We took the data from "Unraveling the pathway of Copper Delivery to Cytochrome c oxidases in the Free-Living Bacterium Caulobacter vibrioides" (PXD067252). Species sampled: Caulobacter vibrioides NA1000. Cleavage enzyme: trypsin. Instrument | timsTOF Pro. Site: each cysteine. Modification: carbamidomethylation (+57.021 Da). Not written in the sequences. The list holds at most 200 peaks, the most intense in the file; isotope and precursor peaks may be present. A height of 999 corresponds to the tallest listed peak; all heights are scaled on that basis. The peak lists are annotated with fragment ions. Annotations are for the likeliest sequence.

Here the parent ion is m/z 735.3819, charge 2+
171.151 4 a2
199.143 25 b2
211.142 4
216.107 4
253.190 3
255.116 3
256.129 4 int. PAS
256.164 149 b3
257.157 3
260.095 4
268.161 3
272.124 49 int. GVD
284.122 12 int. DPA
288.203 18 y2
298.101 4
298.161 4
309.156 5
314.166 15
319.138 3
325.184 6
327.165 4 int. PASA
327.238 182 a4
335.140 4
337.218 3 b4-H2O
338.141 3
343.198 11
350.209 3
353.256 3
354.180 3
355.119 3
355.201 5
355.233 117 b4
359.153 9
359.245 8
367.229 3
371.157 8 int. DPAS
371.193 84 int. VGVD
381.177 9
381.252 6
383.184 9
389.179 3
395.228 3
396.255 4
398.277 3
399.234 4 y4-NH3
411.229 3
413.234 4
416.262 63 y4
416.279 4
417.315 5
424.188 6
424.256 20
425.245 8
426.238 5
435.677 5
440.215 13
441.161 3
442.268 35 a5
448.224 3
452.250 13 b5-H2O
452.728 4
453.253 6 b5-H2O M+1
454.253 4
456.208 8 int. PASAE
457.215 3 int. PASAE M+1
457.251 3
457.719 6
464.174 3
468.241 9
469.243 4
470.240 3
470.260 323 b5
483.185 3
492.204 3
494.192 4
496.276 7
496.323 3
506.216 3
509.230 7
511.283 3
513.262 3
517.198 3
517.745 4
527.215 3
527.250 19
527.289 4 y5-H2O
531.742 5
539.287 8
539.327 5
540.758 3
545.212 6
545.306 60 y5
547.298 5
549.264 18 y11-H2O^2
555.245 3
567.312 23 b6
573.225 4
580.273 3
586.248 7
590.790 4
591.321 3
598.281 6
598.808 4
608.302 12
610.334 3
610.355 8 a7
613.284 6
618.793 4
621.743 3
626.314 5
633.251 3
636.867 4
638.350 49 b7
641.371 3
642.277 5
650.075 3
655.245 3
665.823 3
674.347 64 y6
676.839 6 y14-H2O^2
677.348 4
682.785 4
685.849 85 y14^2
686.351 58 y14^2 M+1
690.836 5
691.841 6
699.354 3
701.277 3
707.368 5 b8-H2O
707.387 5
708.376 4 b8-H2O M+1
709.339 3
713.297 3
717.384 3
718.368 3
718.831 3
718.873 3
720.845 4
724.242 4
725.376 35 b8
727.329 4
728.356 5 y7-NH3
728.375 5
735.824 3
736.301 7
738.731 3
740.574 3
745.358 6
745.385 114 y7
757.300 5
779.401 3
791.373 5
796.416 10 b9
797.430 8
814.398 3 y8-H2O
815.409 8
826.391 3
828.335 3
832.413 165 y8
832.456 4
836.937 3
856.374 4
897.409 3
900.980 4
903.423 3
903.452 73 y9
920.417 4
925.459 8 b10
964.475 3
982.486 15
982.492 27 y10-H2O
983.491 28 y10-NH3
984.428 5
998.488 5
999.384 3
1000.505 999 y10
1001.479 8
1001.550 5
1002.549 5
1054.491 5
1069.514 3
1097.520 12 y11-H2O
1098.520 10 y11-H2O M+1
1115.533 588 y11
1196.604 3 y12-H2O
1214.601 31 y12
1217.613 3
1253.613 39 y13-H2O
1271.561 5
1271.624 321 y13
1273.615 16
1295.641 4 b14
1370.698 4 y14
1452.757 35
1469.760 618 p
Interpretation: VVGVDPASAEEGAIR
ID confidence: 0.99
Runners-up: -
Modified residues: none
Elemental formula: C62H104N18O23
Monoisotopic mass: 1468.7522 Da
Bond coverage: 13 of 14
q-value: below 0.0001
Measured neutral mass: 1468.749 Da
Order not shown by the fragments: G12-A13